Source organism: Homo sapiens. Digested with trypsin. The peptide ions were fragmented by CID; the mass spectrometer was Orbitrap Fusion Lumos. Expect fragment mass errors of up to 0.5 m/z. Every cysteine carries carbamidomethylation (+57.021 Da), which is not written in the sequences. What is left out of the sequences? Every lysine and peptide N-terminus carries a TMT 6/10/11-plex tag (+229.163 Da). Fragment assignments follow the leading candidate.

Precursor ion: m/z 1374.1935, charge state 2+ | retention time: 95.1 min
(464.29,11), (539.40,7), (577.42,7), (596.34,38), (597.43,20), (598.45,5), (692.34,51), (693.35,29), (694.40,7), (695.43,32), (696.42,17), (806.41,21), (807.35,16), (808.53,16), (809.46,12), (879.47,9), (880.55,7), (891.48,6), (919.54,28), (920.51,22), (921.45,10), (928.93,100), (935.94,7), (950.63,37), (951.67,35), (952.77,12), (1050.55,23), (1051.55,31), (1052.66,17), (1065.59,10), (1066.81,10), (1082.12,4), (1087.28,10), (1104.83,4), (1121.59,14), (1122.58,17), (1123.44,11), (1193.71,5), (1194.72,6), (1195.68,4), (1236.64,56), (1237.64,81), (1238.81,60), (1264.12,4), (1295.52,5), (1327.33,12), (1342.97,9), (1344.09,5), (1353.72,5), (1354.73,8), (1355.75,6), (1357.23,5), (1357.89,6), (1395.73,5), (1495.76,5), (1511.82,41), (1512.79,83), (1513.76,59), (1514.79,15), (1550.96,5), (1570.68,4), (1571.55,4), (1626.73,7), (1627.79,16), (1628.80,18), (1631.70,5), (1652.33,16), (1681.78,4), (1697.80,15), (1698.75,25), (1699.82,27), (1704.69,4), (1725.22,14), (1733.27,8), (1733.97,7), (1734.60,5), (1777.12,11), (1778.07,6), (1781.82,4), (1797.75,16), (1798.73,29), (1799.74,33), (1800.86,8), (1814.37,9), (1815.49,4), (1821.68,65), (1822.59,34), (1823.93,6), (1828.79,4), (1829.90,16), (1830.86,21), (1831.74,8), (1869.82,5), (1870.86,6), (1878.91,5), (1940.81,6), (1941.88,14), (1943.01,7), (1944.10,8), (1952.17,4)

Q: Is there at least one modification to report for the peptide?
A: The answer is no.

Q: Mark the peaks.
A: 539.40 y2+, 596.34 y3+, 695.43 y4+, 808.53 y5+, 879.47 y6+, 950.63 y7+, 1065.59 y8+, 1193.71 y9+, 1353.72 y10+, 1511.82 y12+, 1626.73 y13+, 1697.80 y14+, 1828.79 y15+, 1941.88 y16+, 464.29 b2+, 577.42 b3+, 692.34 b4+, 806.41 b5+, 919.54 b6+, 1050.55 b7+, 1121.59 b8+, 1236.64 b9+, 1797.75 b14+, 891.48 a6+, 693.35 b4+ iso1, 696.42 y4+ iso1, 1943.01 y16+ iso1

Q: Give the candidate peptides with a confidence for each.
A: AYIDNLMADGTCQDAAIVGYK [0.99]

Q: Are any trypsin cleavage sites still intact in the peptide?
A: No, none.

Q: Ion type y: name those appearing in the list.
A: y2, y3, y4, y5, y6, y7, y8, y9, y10, y12, y13, y14, y15 and y16.

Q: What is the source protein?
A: Profilin-1 (PFN1, P07737), residues 6 to 26.